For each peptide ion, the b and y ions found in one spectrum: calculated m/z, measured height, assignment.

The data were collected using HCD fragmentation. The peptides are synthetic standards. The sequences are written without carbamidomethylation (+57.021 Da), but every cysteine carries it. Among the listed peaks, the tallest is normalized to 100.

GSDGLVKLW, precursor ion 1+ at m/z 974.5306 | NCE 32
318.181;20.3 [y2]
430.193;53.0 [b5]
446.276;64.9 [y3]
529.262;27.5 [b6]
545.345;15.9 [y4]
770.441;100.0 [b8]

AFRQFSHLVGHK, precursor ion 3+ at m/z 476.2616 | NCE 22
147.113;30.8 [y1]
277.176;2.5 [y5++]
284.172;1.8 [y2]
325.674;1.1 [b5++]
341.193;9.5 [y3]
345.706;14.6 [y6++]
369.190;4.9 [b6++]
375.214;2.5 [b3]
389.222;3.8 [y7++]
437.720;80.6 [b7++]
440.262;40.0 [y4]
494.262;61.5 [b8++]
503.272;2.8 [b4]
526.785;1.3 [y9++]
543.796;16.0 [b9++]
553.346;41.7 [y5]
572.307;13.4 [b10++]
604.836;3.5 [y10++]
640.836;72.4 [b11++]
650.341;100.0 [b5]
678.370;1.2 [y11++]
690.405;8.6 [y6]
737.373;19.0 [b6]
777.437;1.2 [y7]
874.432;7.2 [b7]
987.516;1.9 [b8]
1086.584;5.8 [b9]
1143.606;6.2 [b10]

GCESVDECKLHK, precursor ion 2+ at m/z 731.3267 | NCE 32
147.113;18.9 [y1]
218.059;100.0 [b2]
284.172;45.5 [y2]
347.102;31.2 [b3]
397.256;21.6 [y3]
407.716;1.4 [y6++]
434.134;18.2 [b4]
465.229;4.2 [y7++]
514.763;4.4 [y8++]
525.351;10.5 [y4]
533.202;8.7 [b5]
558.279;21.9 [y9++]
622.801;17.7 [y10++]
648.229;3.3 [b6]
658.274;15.1 [b11++]
685.381;21.7 [y5]
702.816;11.0 [y11++]
777.272;2.3 [b7]
814.424;34.7 [y6]
929.451;90.7 [y7]
937.303;2.7 [b8]
1028.519;34.2 [y8]
1065.398;3.5 [b9]
1115.551;56.4 [y9]
1178.482;20.3 [b10]
1244.594;36.5 [y10]
1315.541;8.4 [b11]

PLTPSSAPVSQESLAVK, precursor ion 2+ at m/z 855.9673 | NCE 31
147.113;12.7 [y1]
211.144;89.2 [b2]
246.181;10.5 [y2]
312.192;91.4 [b3]
317.218;8.6 [y3]
430.302;3.6 [y4]
496.277;2.9 [b5]
517.334;7.0 [y5]
529.298;10.2 [y10++]
564.817;2.7 [y11++]
583.309;4.2 [b6]
646.377;4.7 [y6]
654.346;13.2 [b7]
700.375;49.8 [y14++]
750.899;24.3 [y15++]
751.398;15.8 [b8]
774.436;3.5 [y7]
850.467;3.2 [b9]
861.468;17.8 [y8]
960.536;2.7 [y9]
1057.589;93.1 [y10]
1065.557;2.5 [b11]
1128.626;17.5 [y11]
1215.658;18.3 [y12]
1302.690;15.7 [y13]
1399.743;100.0 [y14]
1500.790;13.1 [y15]

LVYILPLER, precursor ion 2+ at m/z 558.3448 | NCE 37
175.119;33.4 [y1]
213.160;62.1 [b2]
257.653;8.6 [y4++]
304.162;3.6 [y2]
314.195;2.1 [y5++]
376.223;28.1 [b3]
417.246;3.5 [y3]
489.307;2.3 [b4]
514.298;100.0 [y4]
627.382;73.3 [y5]
740.466;41.6 [y6]
903.530;91.1 [y7]
1002.598;5.1 [y8]